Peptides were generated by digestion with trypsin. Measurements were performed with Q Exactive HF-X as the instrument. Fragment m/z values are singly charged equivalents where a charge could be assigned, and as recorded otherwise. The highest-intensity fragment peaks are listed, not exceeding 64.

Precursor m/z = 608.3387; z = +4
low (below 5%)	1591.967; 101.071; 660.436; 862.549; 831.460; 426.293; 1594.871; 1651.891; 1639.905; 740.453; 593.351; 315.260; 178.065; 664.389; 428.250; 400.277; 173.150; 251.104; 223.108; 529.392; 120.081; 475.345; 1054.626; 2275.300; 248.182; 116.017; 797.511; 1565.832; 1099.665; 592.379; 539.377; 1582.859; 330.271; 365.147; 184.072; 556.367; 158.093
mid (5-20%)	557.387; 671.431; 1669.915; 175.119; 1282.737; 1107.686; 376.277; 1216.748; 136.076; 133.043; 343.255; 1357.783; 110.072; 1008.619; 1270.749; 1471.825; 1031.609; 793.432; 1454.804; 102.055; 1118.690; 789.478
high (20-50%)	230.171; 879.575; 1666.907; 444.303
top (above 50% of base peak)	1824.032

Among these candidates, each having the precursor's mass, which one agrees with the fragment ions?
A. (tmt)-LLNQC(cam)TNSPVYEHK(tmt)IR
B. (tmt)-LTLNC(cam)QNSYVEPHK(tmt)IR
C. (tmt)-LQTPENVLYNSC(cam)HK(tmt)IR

B.

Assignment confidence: very high
Fragment ions: {"101.071": "imm Q", "102.055": "imm E", "110.072": "imm H", "133.043": "imm C(cam)", "136.076": "imm Y", "158.093": "y1-NH3", "175.119": "y1", "230.171": "cleaved tag", "315.260": "a1", "343.255": "b1", "365.147": "NSY internal", "426.293": "b2-H2O", "444.303": "b2", "529.392": "a3", "539.377": "b3-H2O", "557.387": "b3", "592.379": "PHK(tmt) internal", "671.431": "b4", "831.460": "b5", "862.549": "y5-NH3", "879.575": "y5", "1008.619": "y6", "1107.686": "y7", "1270.749": "y8", "1357.783": "y9", "1454.804": "y10-NH3", "1471.825": "y10", "1582.859": "y11-NH3"}